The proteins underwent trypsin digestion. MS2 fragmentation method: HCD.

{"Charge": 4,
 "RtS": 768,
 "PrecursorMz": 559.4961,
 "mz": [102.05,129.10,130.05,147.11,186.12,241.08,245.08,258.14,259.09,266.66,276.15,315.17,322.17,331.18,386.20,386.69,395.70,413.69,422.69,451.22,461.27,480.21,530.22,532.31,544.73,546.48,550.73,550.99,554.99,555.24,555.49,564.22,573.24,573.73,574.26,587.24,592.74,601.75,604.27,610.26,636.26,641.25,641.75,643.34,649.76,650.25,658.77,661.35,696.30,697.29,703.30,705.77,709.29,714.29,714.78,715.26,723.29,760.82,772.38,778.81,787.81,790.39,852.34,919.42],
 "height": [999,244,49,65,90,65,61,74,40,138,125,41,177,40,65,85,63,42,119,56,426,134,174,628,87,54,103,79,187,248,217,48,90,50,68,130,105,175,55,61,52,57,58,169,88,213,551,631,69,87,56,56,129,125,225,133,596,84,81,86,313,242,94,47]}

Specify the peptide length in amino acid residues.
It has 20 residues.

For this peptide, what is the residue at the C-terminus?
It is lysine (K).

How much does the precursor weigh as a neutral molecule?
2233.955 Da. Working: subtract the proton mass 1.00728 from the m/z, then multiply by 4.

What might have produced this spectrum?
EREDGKEDEGGNEEEAGKEK (firm)

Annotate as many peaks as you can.
102.05 is a_1, 129.10 is y_1-H2O, 147.11 is y_1, 186.12 is internal GK, 241.08 is internal EE-H2O, 245.08 is internal ED, 258.14 is y_2-H2O, 259.09 is internal EE, 266.66 is y_5(2+), 276.15 is y_2, 315.17 is internal GKE, 322.17 is y_6-H2O(2+), 331.18 is y_6(2+), 386.20 is internal EAGK, 386.69 is y_7-H2O(2+), 395.70 is y_7(2+), 413.69 is b_7-H2O(2+), 422.69 is b_7(2+), 451.22 is y_8-H2O(2+), 461.27 is y_4, 480.21 is b_8(2+), 530.22 is b_4, 532.31 is y_5, 544.73 is b_9(2+), 554.99 is prec-H2O(4+), 555.24 is prec-NH3(4+), 555.49 is prec-NH3(4+) iso1, 573.24 is b_10(2+), 574.26 is y_11(2+), 587.24 is b_5, 592.74 is b_11-H2O(2+), 601.75 is b_11(2+), 643.34 is y_6-H2O, 649.76 is b_12-H2O(2+), 650.25 is b_12-NH3(2+), 658.77 is b_12(2+), 661.35 is y_6, 696.30 is y_13(2+), 714.29 is b_13-H2O(2+), 714.78 is b_13-NH3(2+), 723.29 is b_13(2+), 760.82 is y_14(2+), 772.38 is y_7-H2O, 778.81 is b_14-H2O(2+), 787.81 is b_14(2+), 790.39 is y_7, 852.34 is b_15(2+), 919.42 is y_8

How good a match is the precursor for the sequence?
That is an error of -0.8 ppm, since the calculated m/z is 559.4965.

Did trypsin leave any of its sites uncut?
3: after R2, K6 and K18.